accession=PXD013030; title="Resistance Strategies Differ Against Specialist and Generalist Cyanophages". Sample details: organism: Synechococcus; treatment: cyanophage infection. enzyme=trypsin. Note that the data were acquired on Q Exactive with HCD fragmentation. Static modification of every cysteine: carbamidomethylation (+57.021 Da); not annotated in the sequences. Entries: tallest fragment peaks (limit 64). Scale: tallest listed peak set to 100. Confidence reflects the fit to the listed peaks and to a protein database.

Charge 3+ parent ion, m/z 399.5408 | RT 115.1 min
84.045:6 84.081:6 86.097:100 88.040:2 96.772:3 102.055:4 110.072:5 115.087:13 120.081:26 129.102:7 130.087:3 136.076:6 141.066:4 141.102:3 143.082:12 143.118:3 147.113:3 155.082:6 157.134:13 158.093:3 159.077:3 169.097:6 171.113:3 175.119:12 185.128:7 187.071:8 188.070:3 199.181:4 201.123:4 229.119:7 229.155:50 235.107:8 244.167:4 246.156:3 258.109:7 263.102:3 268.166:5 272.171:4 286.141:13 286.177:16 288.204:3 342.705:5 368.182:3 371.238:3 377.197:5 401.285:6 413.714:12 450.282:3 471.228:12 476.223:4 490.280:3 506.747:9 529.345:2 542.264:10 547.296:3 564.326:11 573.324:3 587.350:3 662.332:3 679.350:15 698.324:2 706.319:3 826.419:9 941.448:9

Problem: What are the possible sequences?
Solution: IAADFDNFRK - almost certain

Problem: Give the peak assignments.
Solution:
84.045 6 ?
84.081 6 imm(K-NH3)
86.097 100 imm(L/I)
88.040 2 imm(D)
96.772 3 ?
102.055 4 ?
110.072 5 ?
115.087 13 internal AA-CO
120.081 26 imm(F)
129.102 7 y1-H2O+
130.087 3 y1-NH3+
136.076 6 ?
141.066 4 ?
141.102 3 ?
143.082 12 internal AA
143.118 3 ?
147.113 3 y1+
155.082 6 ?
157.134 13 a2+
158.093 3 ?
159.077 3 internal AD-CO
169.097 6 ?
171.113 3 ?
175.119 12 ?
185.128 7 b2+
187.071 8 internal AD
188.070 3 ?
199.181 4 ?
201.123 4 ?
229.119 7 ?
229.155 50 ?
235.107 8 internal DF-CO
244.167 4 ?
246.156 3 ?
258.109 7 internal AAD
263.102 3 internal DF
268.166 5 ?
272.171 4 ?
286.141 13 ?
286.177 16 ?
288.204 3 ?
342.705 5 ?
368.182 3 ?
371.238 3 ?
377.197 5 ?
401.285 6 ?
413.714 12 y6++
450.282 3 y3+
471.228 12 y7++
476.223 4 ?
490.280 3 ?
506.747 9 y8++
529.345 2 ?
542.264 10 y9++
547.296 3 y4-NH3+
564.326 11 y4+
573.324 3 ?
587.350 3 ?
662.332 3 y5-NH3+
679.350 15 y5+
698.324 2 ?
706.319 3 ?
826.419 9 y6+
941.448 9 y7+

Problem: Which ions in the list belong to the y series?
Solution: y1, y3, y4, y5, y6, y7, y8 and y9.

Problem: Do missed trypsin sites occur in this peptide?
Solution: The missed-cleavage count is 1, with no cut after R9.

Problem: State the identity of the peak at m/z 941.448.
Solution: The peak at m/z 941.448 is y7+: the last 7 residues (DFDNFRK), charge 1+.